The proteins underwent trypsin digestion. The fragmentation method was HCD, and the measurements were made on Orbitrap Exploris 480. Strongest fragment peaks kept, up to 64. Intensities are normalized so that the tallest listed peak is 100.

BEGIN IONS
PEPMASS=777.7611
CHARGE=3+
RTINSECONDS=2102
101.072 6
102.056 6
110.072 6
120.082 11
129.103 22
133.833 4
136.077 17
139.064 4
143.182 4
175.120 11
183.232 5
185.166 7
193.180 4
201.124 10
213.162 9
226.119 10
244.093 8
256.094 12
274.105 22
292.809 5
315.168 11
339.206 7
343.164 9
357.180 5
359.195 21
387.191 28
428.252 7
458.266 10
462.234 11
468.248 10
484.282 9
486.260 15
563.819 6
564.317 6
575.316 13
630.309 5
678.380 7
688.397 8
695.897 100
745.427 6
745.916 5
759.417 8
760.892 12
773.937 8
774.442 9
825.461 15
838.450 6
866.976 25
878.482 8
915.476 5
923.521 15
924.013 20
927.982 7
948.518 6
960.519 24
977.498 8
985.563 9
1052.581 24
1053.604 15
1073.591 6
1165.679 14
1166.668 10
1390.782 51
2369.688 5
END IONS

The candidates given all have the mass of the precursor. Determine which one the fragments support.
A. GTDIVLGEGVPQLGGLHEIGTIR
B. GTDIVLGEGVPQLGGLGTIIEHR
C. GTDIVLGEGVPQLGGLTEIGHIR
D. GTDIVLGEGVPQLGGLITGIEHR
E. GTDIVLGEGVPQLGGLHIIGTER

Choice E (GTDIVLGEGVPQLGGLHIIGTER).

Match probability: 0.99
Peak labels: 101.072 [immonium Q], 102.056 [immonium E], 110.072 [immonium H], 175.120 [y1], 185.166 [int IV-CO], 213.162 [int IV], 226.119 [int PQ], 244.093 [int GEG], 256.094 [b3-H2O], 274.105 [b3], 339.206 [int PQL], 343.164 [int GEGV], 357.180 [int LGEG], 359.195 [a4], 387.191 [b4], 458.266 [a5], 462.234 [y4], 468.248 [b5-H2O], 486.260 [b5], 575.316 [y5], 688.397 [y6], 695.897 [y13++], 745.427 [y14++], 773.937 [y15++], 774.442 [y15++ 13C], 825.461 [y7], 838.450 [y16++], 866.976 [y17++], 923.521 [y18++], 1052.581 [y10], 1165.679 [y11], 1390.782 [y13]